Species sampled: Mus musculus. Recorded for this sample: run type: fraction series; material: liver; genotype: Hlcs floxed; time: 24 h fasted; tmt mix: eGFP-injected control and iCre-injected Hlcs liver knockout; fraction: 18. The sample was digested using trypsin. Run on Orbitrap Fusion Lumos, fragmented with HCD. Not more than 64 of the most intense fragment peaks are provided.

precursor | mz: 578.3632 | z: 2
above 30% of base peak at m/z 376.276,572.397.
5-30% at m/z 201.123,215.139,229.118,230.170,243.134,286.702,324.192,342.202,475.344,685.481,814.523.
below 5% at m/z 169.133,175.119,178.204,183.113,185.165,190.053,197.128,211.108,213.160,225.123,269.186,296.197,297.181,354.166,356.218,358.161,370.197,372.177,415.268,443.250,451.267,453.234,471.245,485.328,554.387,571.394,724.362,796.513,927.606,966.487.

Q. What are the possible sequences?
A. EVIELPVK[TMT6plex] (prob. 99%)

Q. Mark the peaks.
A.
* 169.133 = PV-CO internal
* 185.165 = VI-CO internal
* 197.128 = PV internal
* 201.123 = a2
* 211.108 = b2-H2O
* 213.160 = VI internal
* 215.139 = IE-CO internal
* 225.123 = IE-H2O internal
* 229.118 = b2
* 230.170 = tag ion
* 243.134 = IE internal
* 324.192 = b3-H2O
* 342.202 = b3
* 356.218 = IEL internal
* 376.276 = y1
* 443.250 = a4
* 453.234 = b4-H2O
* 471.245 = b4
* 475.344 = y2
* 554.387 = y3-H2O
* 572.397 = y3
* 685.481 = y4
* 796.513 = y5-H2O
* 814.523 = y5
* 927.606 = y6

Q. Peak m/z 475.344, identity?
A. Identity of m/z 475.344: y2 - the last 2 residues (VK), charge 1+.

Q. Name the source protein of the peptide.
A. 26S proteasome regulatory subunit 8 (Psmc5, P62196), residues 163 to 170.

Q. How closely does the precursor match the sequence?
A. Theoretical m/z 578.3630; mass error +0.4 ppm.